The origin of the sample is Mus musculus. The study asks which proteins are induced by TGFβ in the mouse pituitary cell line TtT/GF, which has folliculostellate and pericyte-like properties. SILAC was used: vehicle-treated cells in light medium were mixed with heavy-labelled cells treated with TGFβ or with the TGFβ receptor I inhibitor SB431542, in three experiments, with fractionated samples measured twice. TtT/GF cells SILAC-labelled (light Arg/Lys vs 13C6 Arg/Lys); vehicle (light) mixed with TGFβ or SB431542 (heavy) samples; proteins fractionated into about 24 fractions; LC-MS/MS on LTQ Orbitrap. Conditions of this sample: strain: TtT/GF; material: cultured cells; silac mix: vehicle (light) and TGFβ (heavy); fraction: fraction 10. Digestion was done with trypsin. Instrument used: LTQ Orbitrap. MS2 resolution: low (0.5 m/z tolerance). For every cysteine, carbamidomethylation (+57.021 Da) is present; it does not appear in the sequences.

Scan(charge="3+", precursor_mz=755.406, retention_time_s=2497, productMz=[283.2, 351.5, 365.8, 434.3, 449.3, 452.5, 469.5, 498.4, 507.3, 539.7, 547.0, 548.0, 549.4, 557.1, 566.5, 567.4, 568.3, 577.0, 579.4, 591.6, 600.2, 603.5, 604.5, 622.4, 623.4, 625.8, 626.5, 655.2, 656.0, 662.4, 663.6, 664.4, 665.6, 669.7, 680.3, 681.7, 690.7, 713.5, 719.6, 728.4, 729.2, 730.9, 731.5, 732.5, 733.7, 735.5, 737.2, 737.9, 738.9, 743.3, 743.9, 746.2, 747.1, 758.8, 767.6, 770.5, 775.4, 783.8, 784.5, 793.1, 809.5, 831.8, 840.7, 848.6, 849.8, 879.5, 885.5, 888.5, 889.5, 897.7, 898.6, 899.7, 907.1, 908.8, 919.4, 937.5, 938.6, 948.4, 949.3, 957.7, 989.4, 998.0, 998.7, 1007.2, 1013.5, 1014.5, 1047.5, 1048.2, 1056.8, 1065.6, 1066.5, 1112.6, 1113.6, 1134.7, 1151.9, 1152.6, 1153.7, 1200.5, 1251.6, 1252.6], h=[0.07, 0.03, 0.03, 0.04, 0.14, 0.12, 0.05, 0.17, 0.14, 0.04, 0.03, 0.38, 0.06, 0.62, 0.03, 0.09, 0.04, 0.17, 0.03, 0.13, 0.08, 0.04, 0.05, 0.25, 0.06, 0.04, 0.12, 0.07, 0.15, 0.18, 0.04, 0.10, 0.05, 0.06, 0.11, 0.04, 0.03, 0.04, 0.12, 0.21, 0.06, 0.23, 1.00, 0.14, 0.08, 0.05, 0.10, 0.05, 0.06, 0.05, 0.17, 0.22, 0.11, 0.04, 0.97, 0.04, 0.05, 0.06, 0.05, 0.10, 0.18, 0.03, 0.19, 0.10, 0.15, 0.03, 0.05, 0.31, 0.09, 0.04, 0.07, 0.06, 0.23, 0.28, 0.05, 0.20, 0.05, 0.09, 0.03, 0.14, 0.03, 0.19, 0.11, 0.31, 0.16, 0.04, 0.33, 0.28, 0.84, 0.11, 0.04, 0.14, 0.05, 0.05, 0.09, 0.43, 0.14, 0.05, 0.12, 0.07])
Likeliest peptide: R(+6)GAGTPGQPGQVSQQELDTVVK(+6), 99%
Chemical formula: C82[13C]12H158N30O34
Matched intensity: 66%
Cleavages seen: 14 of 21
Protein: Protein ERGIC-53 (Lman1, Q9D0F3)
Residues: 381-402
Species: Mus musculus
Interpreted peaks: {"y4-H2O": 434.3, "b5": 449.3, "b11-H2O(2+)": 498.4, "b11(2+)": 507.3, "b12-H2O(2+)": 548.0, "y5-H2O": 549.4, "b12(2+)": 557.1, "y5": 567.4, "y5+i": 568.3, "y10(2+)": 577.0, "b13(2+)": 600.2, "y11(2+)": 626.5, "y6-H2O": 662.4, "b14(2+)": 664.4, "y6": 680.3, "b15(2+)": 728.4, "b8": 731.5, "b8+i": 732.5, "y14(2+)": 767.6, "b16(2+)": 793.1, "y7": 809.5, "b10": 885.5, "b18(2+)": 907.1, "y17(2+)": 908.8, "y8": 937.5, "y8+i": 938.6, "b19-H2O(2+)": 948.4, "b19(2+)": 957.7, "b20-H2O(2+)": 998.0, "b20(2+)": 1007.2, "b11": 1013.5, "b11+i": 1014.5, "b21-H2O(2+) or y9-H2O": 1047.5, "b21(2+)": 1056.8, "y9": 1065.6, "y9+i": 1066.5, "b12": 1112.6, "b12+i": 1113.6, "y10": 1152.6, "y10+i": 1153.7, "y11": 1251.6, "y11+i": 1252.6}